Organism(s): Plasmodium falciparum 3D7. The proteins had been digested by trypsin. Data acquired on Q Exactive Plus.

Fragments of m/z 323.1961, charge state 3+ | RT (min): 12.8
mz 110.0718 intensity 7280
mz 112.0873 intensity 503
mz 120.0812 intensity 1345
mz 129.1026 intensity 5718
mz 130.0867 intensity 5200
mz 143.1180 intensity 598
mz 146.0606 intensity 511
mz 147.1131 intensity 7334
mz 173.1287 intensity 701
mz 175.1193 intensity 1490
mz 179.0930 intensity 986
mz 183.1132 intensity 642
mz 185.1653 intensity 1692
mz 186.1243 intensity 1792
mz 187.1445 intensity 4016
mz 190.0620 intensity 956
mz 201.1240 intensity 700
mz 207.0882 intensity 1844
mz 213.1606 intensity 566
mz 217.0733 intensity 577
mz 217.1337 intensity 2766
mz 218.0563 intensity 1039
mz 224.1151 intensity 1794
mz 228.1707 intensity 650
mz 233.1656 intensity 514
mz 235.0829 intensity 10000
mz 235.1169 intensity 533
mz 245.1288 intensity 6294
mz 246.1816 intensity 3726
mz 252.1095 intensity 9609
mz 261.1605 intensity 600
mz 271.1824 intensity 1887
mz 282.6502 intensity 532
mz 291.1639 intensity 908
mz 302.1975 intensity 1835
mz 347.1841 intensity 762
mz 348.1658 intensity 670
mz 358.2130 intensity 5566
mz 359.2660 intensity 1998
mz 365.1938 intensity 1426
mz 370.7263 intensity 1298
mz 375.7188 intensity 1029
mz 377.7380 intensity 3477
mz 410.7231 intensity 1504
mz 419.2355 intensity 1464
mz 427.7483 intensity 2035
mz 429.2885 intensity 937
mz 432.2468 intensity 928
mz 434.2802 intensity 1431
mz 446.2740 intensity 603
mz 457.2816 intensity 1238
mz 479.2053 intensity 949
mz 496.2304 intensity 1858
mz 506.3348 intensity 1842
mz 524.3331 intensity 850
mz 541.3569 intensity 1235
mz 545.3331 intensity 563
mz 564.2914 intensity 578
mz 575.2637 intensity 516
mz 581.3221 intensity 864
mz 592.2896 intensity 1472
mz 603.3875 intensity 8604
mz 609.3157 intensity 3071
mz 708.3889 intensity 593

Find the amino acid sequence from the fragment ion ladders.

The precursor ion (m/z 323.1961, charge 3+) has a neutral mass of 966.566 Da.

y ions in order from the C-terminus, measured from water plus a proton (19.018):
y1 147.1131: +128.0953 = K
y2 246.1816: +99.0685 = V
y3 359.2660: +113.0844 = L/I
y4 506.3348: +147.0688 = F
y5 603.3875: +97.0527 = P
From: last y ion; to: whole peptide (MH+); difference: 364.19 = residues left unassigned

b ladder, read from the N-terminal end, beginning with a proton (1.007):
b? 365.1938: +364.1865 = residues left unassigned
b? 609.3157: +244.1219 = possibly F + P, or L/I + M (order not shown)
Spacing between the final b ion and MH+ minus water: 340.25 = residues left unassigned

Sequence with mass gaps: [gap 364.1865]PFLVK. Read L as L or I.

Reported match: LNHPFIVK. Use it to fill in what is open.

The gap of 364.1865 is LNH, calculated 364.186.
The whole peptide comes to 966.565 Da, against 966.566 measured.

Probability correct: 0.99
Labelled peaks: y1+ (147.11), y2+ (246.18), y3+ (359.27), y4+ (506.33), y5+ (603.39), y5++ (302.20), y6++ (370.73), y7++ (427.75), b3+ (365.19), b5+ (609.32), y1-H2O+ (129.10), y1-NH3+ (130.09), y2-H2O+ (228.17), y7-NH3++ (419.24), b3-H2O+ (347.18), b3-NH3+ (348.17), b5-NH3+ (592.29), a5+ (581.32), internal-PFI (358.21), internal-PFIV (457.28), internal-NHPF (496.23), imm H (110.07), imm F (120.08)